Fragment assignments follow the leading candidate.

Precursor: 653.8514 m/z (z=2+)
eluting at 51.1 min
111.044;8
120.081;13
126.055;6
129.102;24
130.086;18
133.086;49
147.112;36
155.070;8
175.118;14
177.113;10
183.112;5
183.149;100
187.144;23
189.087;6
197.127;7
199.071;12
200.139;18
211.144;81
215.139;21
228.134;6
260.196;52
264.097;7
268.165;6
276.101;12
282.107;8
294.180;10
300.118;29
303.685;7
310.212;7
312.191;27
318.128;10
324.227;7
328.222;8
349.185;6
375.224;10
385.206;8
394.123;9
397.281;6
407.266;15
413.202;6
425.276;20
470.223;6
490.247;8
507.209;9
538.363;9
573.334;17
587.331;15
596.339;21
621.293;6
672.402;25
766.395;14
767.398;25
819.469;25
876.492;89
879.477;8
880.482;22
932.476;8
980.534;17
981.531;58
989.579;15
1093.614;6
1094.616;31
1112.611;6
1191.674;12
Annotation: 120.081 F immonium | 175.118 y1 | 189.087 a2 | 199.071 b2-H2O | 300.118 b3-H2O | 318.128 b3 | 385.206 internal VD[Carbamidomethyl]L | 413.202 b4-H2O | 470.223 b5-H2O | 573.334 y4 | 672.402 y5 | 819.469 y6 | 876.492 y7 | 989.579 y8
What it could be:
1. ESTLGFVD[Carbamidomethyl]LLR (confidence 70%)
Measured neutral mass: 1305.688 Da

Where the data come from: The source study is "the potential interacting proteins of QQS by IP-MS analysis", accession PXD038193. The sample was prepared from Arabidopsis thaliana. Experimental condition: material: anthers; time: flower stage 12-15; genotype: QQS overexpression (35S:QQS-Flag); extract: anti-FLAG immunoprecipitation. Digestion enzyme: trypsin. The spectra come from LTQ, and fragmentation was by HCD.